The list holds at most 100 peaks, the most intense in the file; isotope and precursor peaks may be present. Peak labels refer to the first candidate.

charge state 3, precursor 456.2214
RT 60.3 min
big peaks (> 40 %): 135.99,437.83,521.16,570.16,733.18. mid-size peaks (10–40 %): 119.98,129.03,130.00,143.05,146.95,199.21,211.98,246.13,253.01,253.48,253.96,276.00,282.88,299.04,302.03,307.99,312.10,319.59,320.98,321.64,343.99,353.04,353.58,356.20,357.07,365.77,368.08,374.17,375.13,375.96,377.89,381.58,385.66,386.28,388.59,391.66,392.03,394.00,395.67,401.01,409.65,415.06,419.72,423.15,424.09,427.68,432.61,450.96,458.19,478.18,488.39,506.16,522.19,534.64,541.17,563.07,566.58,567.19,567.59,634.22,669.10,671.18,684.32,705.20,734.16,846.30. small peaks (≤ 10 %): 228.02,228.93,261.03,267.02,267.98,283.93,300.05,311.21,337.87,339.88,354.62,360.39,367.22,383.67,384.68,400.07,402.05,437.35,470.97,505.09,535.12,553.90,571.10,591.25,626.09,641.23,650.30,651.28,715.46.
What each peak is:
146.95 → y1+
246.13 → y2+
374.17 → y3+
521.16 → y4+
634.22 → y5+
437.35 → y10+++
307.99 → b3+
423.15 → b4+
570.16 → b5+
733.18 → b6+
367.22 → b6++
846.30 → b7+
129.03 → y1-H2O+
228.02 → y2-H2O+
357.07 → y3-NH3+
143.05 → a2+
135.99 → immonium Y
522.19 → y4+ M+1
571.10 → b5+ M+1
734.16 → b6+ M+1
Peptide call: GIHDM(ox)YLM(ox)QVK
Reliability: 99%
PTMs: oxidation on M5 and oxidation on M8; Molecular formula: C59H95N15O18S2; Share of listed intensity explained: 37%; Cleavages seen: 9 of 10; Organism: Cupriavidus necator; Measured neutral mass: 1365.642 Da

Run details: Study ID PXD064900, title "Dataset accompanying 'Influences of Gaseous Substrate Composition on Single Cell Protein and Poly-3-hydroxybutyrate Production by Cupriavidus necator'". The sample was prepared from Cupriavidus necator H16. Sample conditions: strain: H16 (ATCC 17699); material: cell pellet; medium: defined minimal medium DSM 55 modified. Digested with trypsin. Acquisition was done on Orbitrap Fusion Lumos. Fragments were measured at unit resolution, so match them within 0.5 m/z.